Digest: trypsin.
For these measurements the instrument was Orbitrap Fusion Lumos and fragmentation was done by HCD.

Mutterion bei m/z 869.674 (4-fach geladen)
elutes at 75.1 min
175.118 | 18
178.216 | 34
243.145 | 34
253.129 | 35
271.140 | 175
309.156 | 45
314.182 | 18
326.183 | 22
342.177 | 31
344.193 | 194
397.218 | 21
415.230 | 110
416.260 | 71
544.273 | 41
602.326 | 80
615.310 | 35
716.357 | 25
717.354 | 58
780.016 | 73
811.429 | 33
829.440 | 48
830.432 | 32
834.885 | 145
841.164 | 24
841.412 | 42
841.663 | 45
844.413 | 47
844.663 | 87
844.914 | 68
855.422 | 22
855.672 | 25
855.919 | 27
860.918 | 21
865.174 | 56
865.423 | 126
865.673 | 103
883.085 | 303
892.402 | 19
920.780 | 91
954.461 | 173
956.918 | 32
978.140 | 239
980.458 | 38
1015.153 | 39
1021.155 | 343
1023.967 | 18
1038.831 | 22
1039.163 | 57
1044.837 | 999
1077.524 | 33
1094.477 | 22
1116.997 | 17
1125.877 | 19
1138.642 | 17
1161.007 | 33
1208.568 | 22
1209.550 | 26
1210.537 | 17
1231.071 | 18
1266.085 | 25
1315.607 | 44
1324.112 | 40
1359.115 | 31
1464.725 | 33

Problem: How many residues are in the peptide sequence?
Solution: The peptide has 30 residues.

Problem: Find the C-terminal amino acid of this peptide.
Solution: The residue is arginine (R).

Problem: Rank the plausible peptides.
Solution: TK(+114.04)AEATIPLVPGRDEDFVGRDDFDDADQLR
Probability: 0.99
Not ruled out: none found

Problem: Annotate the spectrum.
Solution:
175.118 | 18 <y1>
178.216 | 34 <?>
243.145 | 34 <?>
253.129 | 35 <?>
271.140 | 175 <?>
309.156 | 45 <?>
314.182 | 18 <K(+114.04)A internal>
326.183 | 22 <b2-H2O>
342.177 | 31 <?>
344.193 | 194 <b2>
397.218 | 21 <b3-H2O>
415.230 | 110 <b3>
416.260 | 71 <y3>
544.273 | 41 <b4>
602.326 | 80 <y5>
615.310 | 35 <b5>
716.357 | 25 <b6>
717.354 | 58 <y6>
780.016 | 73 <y20^3>
811.429 | 33 <b7-H2O>
829.440 | 48 <b7>
830.432 | 32 <?>
834.885 | 145 <y14^2>
841.164 | 24 <?>
841.412 | 42 <?>
841.663 | 45 <?>
844.413 | 47 <y29^4>
844.663 | 87 <y29^4 M+1>
844.914 | 68 <y29^4 M+2>
855.422 | 22 <?>
855.672 | 25 <?>
855.919 | 27 <?>
860.918 | 21 <?>
865.174 | 56 <prec-H2O^4>
865.423 | 126 <prec-NH3^4>
865.673 | 103 <prec-NH3^4 M+1>
883.085 | 303 <y23^3>
892.402 | 19 <y15^2>
920.780 | 91 <y24^3>
954.461 | 173 <y25^3>
956.918 | 32 <y16^2>
978.140 | 239 <y26^3>
980.458 | 38 <?>
1015.153 | 39 <?>
1021.155 | 343 <y27^3>
1023.967 | 18 <?>
1038.831 | 22 <?>
1039.163 | 57 <?>
1044.837 | 999 <y28^3>
1077.524 | 33 <?>
1094.477 | 22 <y9>
1116.997 | 17 <?>
1125.877 | 19 <?>
1138.642 | 17 <b10>
1161.007 | 33 <y20-NH3^2>
1208.568 | 22 <?>
1209.550 | 26 <?>
1210.537 | 17 <y21-NH3^2>
1231.071 | 18 <?>
1266.085 | 25 <?>
1315.607 | 44 <y23-NH3^2>
1324.112 | 40 <y23^2>
1359.115 | 31 <?>
1464.725 | 33 <?>